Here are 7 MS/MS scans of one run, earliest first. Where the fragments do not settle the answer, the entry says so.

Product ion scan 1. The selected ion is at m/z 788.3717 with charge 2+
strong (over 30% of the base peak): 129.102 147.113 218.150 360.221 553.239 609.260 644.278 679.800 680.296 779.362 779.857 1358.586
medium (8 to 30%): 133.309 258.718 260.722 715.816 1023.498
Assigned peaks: y1 +K = 147.113, y2 +A = 218.150, y4 +AA = 360.221, y10 = 1023.498, b5 = 553.239, b12^2+ = 644.278, b13 +A = 1358.586, b13^2+ = 679.800, y1-18 = 129.102, prec-18^2+ = 779.362, prec-17^2+ = 779.857, b13^2+ 13C = 680.296
Best match: ASQEHAEQAIEAAAK plus a sodium ion in place of a proton (+21.982 Da), site not determined
Certainty: tentative, 40%
Not ruled out: anything else, tentative, 60%

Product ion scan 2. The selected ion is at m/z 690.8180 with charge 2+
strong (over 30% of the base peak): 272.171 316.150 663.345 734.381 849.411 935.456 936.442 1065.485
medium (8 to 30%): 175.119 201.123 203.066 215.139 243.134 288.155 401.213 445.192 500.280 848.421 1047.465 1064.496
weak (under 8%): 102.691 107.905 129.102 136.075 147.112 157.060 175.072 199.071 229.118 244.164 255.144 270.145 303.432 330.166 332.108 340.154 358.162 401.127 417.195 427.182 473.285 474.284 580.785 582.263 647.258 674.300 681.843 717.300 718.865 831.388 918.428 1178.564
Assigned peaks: y1 +R = 175.119, y2 +P = 272.171, y3 +E = 401.213, y4 +V = 500.280, y5 +Y = 663.345, y6 +A = 734.381, y7 +N[Deamidated] = 849.411, y8 +S = 936.442, y9 +E = 1065.485, y10 +I = 1178.564, b2 +SD = 203.066, b3 +I = 316.150, b4 +E = 445.192, b6 +SN[Deamidated] = 647.258, y2-17 = 255.144, y7-18 = 831.388, y8-18 = 918.428, y9-18 = 1047.465, y10-18^2+ = 580.785, b4-18 = 427.182, a2 = 175.072, a3 = 288.155, a4 = 417.195, internal DI-28 = 201.123, internal IE-28 = 215.139, internal DI = 229.118, internal IE = 243.134, internal IES = 330.166, internal ESN[Deamidated] = 332.108, internal DIE = 358.162, Y immonium = 136.075
Best match: SDIESN[Deamidated]AYVEPR
Certainty: firm, 99%
Chemical formula: C58H89N15O24; Residues whose order the peaks leave open: S1-D2

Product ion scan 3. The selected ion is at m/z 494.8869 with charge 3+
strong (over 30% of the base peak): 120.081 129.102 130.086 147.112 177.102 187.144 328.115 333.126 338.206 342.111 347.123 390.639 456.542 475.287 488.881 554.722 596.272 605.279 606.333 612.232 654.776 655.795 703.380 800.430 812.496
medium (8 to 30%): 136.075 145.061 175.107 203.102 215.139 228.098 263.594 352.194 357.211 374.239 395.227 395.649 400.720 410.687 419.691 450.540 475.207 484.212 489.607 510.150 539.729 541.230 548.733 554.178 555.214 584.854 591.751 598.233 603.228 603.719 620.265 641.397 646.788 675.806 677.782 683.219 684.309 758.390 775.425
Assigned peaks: y1 +K = 147.112, y3 +NL = 374.239, y4 +T = 475.287, y5 +M = 606.333, y6 +P = 703.380, y6^2+ = 352.194, y7 +P = 800.430, y7^2+ = 400.720, y9^2+ +E[Cation:Ca]E = 548.733, y10^2+ +L = 605.279, y11^2+ +T = 655.795, y12^2+ +G = 684.309, y12^3+ = 456.542, b5 = 554.178, b6 +E = 683.219, y1-18 = 129.102, y1-17 = 130.086, y3-17 = 357.211, y9-18^2+ = 539.729, y10-18^2+ = 596.272, y11-18^2+ = 646.788, y12-17^2+ = 675.806, a2 = 145.061, prec-18^3+ = 488.881
Best match: DGTLEEPPMTNLK plus a calcium ion in place of two protons (+37.947 Da), site not determined
Certainty: good, 90%

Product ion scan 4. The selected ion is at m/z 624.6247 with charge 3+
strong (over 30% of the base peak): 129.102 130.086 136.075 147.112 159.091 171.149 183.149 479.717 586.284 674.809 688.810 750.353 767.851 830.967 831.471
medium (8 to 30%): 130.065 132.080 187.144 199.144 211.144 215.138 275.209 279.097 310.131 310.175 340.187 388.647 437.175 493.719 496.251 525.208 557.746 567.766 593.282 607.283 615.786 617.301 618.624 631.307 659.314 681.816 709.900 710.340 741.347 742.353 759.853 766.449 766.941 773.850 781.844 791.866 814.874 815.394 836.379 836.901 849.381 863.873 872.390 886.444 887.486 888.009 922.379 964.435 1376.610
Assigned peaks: y1 +K = 147.112, y2 +Y = 310.175, y3 +W = 496.251, y4 +Y = 659.314, y6 +GV = 815.394, y7 +A = 886.444, y11^2+ = 681.816, y12^2+ +H = 750.353, y15^3+ +GSL = 586.284, b7^2+ = 388.647, b8^2+ +P = 437.175, b9^2+ +I = 493.719, b11^2+ +AG = 557.746, b12^2+ +V = 607.283, b13 +Y = 1376.610, b13^2+ = 688.810, b14^2+ +W = 781.844, y1-18 = 129.102, y1-17 = 130.086, y5-17 = 741.347, prec-18^3+ = 618.624, internal PI-28 = 183.149, internal PI = 211.144, Y immonium = 136.075, W immonium = 159.091
Best match: DGSLHVEPIAGVYWYK, carrying a calcium ion in place of two protons (+37.947 Da) at an undetermined site
Certainty: good, 90%

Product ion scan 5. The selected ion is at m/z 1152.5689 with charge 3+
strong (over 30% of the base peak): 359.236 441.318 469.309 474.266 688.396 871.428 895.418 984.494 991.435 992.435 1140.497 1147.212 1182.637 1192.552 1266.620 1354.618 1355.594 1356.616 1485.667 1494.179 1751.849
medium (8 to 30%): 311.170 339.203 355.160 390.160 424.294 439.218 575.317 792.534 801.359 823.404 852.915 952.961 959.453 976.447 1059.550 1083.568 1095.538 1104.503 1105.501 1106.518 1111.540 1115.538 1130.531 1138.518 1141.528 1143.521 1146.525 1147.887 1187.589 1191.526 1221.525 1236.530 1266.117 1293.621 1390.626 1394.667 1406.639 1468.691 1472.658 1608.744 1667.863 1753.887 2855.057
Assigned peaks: y3 +AIR = 359.236, y4 +D = 474.266, y8 = 871.428, y9 +I = 984.494, y10 +V = 1083.568, y11 +V = 1182.637, y16 = 1751.849, y20^2+ = 1140.497, y27^2+ = 1494.179, b4 = 469.309, b7 +PII = 792.534, b15^2+ = 852.915, y27-17^2+ = 1485.667, b3-17 = 339.203
Best match: KLNIPIIGIVDTNC[Carbamidomethyl]DPDEIDVVIPANDDAIR, carrying a calcium ion in place of two protons (+37.947 Da) at an undetermined site
Certainty: tentative, 40%
Not ruled out: anything else, tentative, 60%

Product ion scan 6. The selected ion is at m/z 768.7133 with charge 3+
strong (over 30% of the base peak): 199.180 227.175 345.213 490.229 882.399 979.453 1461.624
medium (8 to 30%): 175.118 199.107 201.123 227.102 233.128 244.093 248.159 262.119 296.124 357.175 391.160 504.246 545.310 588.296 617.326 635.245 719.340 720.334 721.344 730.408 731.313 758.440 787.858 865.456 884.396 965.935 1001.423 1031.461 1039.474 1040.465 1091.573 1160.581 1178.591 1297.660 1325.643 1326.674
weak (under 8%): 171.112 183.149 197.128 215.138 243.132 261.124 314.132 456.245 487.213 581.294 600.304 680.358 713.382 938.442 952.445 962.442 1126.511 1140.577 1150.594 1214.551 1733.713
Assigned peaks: y2 +TK = 248.159, y3 +P = 345.213, y5 +NE = 588.296, y6 +M = 719.340, y7 +Y = 882.399, y8 +P = 979.453, y8^2+ = 490.229, y9 +F = 1126.511, y12 +PE[Cation:Na]S = 1461.624, y12^2+ = 731.313, y13^2+ +L = 787.858, y16^2+ +NEI = 965.935, y17^2+ +F = 1039.474, b2 +LI = 227.175, b5 +FNE = 617.326, b6 +I = 730.408, b9 +LPE[Cation:Na] = 1091.573, b10 +S = 1178.591, y4-18 = 456.245, b5-17 = 600.304, b6-17 = 713.382, b10-18 = 1160.581, a2 = 199.180, internal PT-28 = 171.112, internal PT = 199.107, internal EI-28 = 215.138, internal EP = 227.102, internal PY-28 = 233.128, internal EI = 243.132, internal NE = 244.093, internal PY = 261.124, internal FN = 262.119, internal NEI = 357.175, internal FNE = 391.160, internal IFNE = 504.246, internal PYMNE = 635.245
Best match: LIFNEILPESFPYMNEPTK + a sodium ion in place of a proton (+21.982 Da) (site open)
Certainty: good, 90%

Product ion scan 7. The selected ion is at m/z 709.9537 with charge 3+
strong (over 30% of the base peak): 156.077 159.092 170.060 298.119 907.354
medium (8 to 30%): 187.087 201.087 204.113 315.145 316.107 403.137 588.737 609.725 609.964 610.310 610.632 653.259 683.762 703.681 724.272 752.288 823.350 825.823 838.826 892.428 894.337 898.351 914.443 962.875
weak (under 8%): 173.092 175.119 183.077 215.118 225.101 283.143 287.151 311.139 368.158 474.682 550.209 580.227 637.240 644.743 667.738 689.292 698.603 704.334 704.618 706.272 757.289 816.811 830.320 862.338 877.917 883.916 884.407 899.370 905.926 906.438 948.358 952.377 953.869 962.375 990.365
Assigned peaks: y1 +H = 156.077, y2 +C[Carbamidomethyl] = 316.107, y3 +S = 403.137, y4 +F = 550.209, y5 +S = 637.240, y6 +S = 724.272, y8 +EV = 952.377, y10^2+ +LD[Cation:Ca] = 609.725, y13^2+ +GID = 752.288, y14^2+ +F = 825.823, y15^2+ +Y = 907.354, b2 +WQ = 315.145, y14-18^2+ = 816.811, y15-18^2+ = 898.351, y16-18^2+ = 962.375, y16-17^2+ = 962.875, b2-17 = 298.119, a2 = 287.151, internal YF-28 = 283.143, internal YF = 311.139, internal YFG = 368.158, W immonium = 159.092
Best match: WQYFGIDLDEVSSFSC[Carbamidomethyl]H, carrying a calcium ion in place of two protons (+37.947 Da) at an undetermined site
Certainty: good, 90%

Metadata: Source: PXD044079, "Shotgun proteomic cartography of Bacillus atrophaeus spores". The sample comes from Bacillus atrophaeus ATCC 9372. Experimental condition: strain: ATCC 9372; material: spores; extract: SDS-PAGE single band, trypsin digest. Protein digestion was performed with trypsin. Acquisition instrument: Q Exactive HF.